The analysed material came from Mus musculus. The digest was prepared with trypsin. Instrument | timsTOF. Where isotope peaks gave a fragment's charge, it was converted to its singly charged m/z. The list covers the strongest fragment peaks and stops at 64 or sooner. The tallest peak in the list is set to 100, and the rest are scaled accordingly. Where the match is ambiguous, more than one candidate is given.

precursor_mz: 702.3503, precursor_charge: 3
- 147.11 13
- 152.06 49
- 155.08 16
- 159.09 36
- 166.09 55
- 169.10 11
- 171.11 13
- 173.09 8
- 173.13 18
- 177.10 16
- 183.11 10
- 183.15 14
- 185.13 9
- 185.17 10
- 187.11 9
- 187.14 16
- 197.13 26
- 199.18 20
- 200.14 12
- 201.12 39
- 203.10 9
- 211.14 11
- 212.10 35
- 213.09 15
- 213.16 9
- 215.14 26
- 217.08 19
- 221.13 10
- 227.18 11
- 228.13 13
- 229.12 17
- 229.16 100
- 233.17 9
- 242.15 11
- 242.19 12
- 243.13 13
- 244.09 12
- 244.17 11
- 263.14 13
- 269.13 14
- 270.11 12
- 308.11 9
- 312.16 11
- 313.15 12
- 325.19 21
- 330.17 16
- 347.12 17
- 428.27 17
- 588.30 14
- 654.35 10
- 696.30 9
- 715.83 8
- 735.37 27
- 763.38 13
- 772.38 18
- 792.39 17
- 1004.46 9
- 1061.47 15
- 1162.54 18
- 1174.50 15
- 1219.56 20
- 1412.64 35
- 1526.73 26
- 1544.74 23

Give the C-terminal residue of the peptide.
Residue: threonine (T).

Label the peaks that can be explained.
242.19 -> b2 +KI, 428.27 -> b3 +W, 588.30 -> b4 +C(+57.02), 735.37 -> b5 +F, 792.39 -> b6 +G, 1004.46 -> b8 +PD, 1162.54 -> b10 +GT, 1219.56 -> b11 +G, 715.83 -> b13^2 +PN, 772.38 -> b14^2 +I, 215.14 -> y2-18, 330.17 -> y3-18, 1412.64 -> b13-18, 1526.73 -> b14-17, 269.13 -> int. GPN, 270.11 -> int. GPD, 325.19 -> int. PNI, 654.35 -> int. PNILTD, 159.09 -> immonium W

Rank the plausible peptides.
KIWC(+57.02)FGPDGTGPNILTDIT, probability 0.99

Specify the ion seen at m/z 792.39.
m/z: 792.39 | Ion: b6 | Description: the first 6 residues (KIWCFG), charge 1+

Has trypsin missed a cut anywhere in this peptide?
No cut occurred after K1, so the count is 1.

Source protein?
Elongation factor 2 (Eef2, P58252), residues 648 to 666.

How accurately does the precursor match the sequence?
-0.4 ppm, based on a calculated m/z of 702.3506.